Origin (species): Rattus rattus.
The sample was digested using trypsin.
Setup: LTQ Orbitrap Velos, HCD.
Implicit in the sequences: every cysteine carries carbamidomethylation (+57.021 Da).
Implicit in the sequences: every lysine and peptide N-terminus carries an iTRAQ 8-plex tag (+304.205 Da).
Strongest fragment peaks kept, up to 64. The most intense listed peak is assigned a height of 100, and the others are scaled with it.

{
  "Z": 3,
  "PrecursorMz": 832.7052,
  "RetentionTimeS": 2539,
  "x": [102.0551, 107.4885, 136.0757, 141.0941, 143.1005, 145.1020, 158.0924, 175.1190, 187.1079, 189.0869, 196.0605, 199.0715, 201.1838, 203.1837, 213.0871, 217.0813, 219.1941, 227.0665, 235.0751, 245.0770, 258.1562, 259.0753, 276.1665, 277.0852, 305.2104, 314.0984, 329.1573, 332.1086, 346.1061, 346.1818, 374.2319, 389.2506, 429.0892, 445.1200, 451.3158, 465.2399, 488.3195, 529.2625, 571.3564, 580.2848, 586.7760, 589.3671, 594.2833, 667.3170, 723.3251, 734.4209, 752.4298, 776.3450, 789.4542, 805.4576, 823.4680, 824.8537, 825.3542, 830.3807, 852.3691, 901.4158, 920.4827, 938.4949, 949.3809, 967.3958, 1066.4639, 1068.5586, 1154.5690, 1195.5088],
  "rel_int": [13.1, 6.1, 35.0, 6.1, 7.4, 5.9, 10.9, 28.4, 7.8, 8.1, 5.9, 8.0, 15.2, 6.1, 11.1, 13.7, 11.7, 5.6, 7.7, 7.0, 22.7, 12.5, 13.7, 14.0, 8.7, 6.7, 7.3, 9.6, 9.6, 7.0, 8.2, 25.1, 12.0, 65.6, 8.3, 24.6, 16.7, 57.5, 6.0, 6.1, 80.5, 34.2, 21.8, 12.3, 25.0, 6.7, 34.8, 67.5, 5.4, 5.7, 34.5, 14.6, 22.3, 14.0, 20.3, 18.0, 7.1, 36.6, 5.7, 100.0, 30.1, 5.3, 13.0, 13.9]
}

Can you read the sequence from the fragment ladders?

The precursor at m/z 832.7052, charge 3+, has a neutral mass of 2495.094 Da.

y series read C-terminus first; origin at water plus a proton (19.018):
y1 175.1190: +156.1012 = R
y2 276.1665: +101.0475 = T
y3 389.2506: +113.0841 = L/I
y4 488.3195: +99.0689 = V
y5 589.3671: +101.0476 = T
y6 752.4298: +163.0627 = Y
y7 823.4680: +71.0382 = A
y8 938.4949: +115.0269 = D
y10 1154.5690: +216.0741 = possibly D + T, or E + S
Interval from the last y ion to the full peptide (MH+): 1341.53 = a stretch that the mass alone does not identify

b-ion series, N-terminus onward, starting at 1.007 (a proton):
b1 465.2399: +464.2326 = C(+57.02) with the terminal +304.21
b2 594.2833: +129.0434 = E
b3 723.3251: +129.0418 = E
b4 852.3691: +129.0440 = E
b5 967.3958: +115.0267 = D
b6 1066.4639: +99.0681 = V
b7 1195.5088: +129.0449 = E

From b 1195.5088, y 1154.5690 and the neutral mass: 147.03 = M(+15.99)

The steps fix CEEEDVEM(ox)(216.0741 Da)DAYTVLTR, where a mass stands for residues that they leave open. I and L are not distinguished.

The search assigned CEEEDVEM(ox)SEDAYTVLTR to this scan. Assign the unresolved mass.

216.0741: SE, 216.075 by calculation
Calculated mass 2495.099 Da; observed 2495.094 Da.

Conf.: confident, 99%
Annotated peaks:
| m/z | ion |
|---|---|
| 175.1190 | y1 |
| 276.1665 | y2 |
| 389.2506 | y3 |
| 488.3195 | y4 |
| 589.3671 | y5 |
| 752.4298 | y6 |
| 823.4680 | y7 |
| 938.4949 | y8 |
| 1154.5690 | y10 |
| 465.2399 | b1 |
| 594.2833 | b2 |
| 723.3251 | b3 |
| 852.3691 | b4 |
| 967.3958 | b5 |
| 1066.4639 | b6 |
| 1195.5088 | b7 |
| 158.0924 | y1-17 |
| 258.1562 | y2-18 |
| 571.3564 | y5-18 |
| 734.4209 | y6-18 |
| 805.4576 | y7-18 |
| 920.4827 | y8-18 |
| 949.3809 | b5-18 |
| 189.0869 | internal SE-28 |
| 199.0715 | internal SE-18 |
| 217.0813 | internal SE |
| 227.0665 | internal ED-18 |
| 235.0751 | internal M(ox)S |
| 245.0770 | internal ED |
| 259.0753 | internal EM(ox)-18 |
| 277.0852 | internal EM(ox) |
| 314.0984 | internal SED-18 |
| 332.1086 | internal SED |
| 102.0551 | immonium E |
| 136.0757 | immonium Y |
| 305.2104 | tag ion |